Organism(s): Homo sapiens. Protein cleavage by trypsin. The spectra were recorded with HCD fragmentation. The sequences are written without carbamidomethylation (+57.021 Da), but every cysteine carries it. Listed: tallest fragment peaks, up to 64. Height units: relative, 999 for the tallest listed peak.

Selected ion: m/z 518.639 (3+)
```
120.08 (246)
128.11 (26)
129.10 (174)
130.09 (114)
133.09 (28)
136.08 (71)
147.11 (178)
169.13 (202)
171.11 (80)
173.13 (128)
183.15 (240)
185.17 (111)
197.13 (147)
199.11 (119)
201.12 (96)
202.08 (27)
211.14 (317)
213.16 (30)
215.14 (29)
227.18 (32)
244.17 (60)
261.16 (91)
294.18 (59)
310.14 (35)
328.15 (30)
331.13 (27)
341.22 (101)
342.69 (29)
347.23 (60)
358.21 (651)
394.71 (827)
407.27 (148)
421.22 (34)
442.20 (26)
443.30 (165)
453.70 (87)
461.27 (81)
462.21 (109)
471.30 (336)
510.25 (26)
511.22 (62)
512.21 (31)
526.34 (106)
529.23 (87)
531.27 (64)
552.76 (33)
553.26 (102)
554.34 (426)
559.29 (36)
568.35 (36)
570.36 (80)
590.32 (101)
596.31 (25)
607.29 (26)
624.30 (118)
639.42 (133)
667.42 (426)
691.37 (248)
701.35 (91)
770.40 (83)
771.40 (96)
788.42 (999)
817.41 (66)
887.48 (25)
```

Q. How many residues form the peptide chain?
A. 14 residues long.

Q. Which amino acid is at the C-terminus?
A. The residue is lysine (K).

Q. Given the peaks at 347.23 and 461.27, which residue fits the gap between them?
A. A gap of 114.04 fits asparagine (N), residue mass 114.04.

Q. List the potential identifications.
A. PVPIFLVPTENSIK (prob. 0.99)

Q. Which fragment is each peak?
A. y1 +K = 147.11; y3 +SI = 347.23; y4 +N = 461.27; y5 +E = 590.32; y6 +T = 691.37; y7 +P = 788.42; y7(2+) = 394.71; y8 +V = 887.48; b2 +PV = 197.13; b3 +P = 294.18; b4 +I = 407.27; b5 +F = 554.34; b6 +L = 667.42; y1-H2O = 129.10; y1-NH3 = 130.09; y7-H2O = 770.40; y7-NH3 = 771.40; a2 = 169.13; a5 = 526.34; a6 = 639.42; internal PT-CO = 171.11; internal SI-CO = 173.13; internal PI-CO = 183.15; internal LV-CO = 185.17; internal PT = 199.11; internal SI = 201.12; internal NS = 202.08; internal PI = 211.14; internal LV = 213.16; internal IF = 261.16; internal PTE-H2O = 310.14; internal PTE = 328.15; internal ENS = 331.13; internal PIF = 358.21; internal PTEN = 442.20; internal PIFL = 471.30; internal PTENS = 529.23; internal PIFLV = 570.36; immonium F = 120.08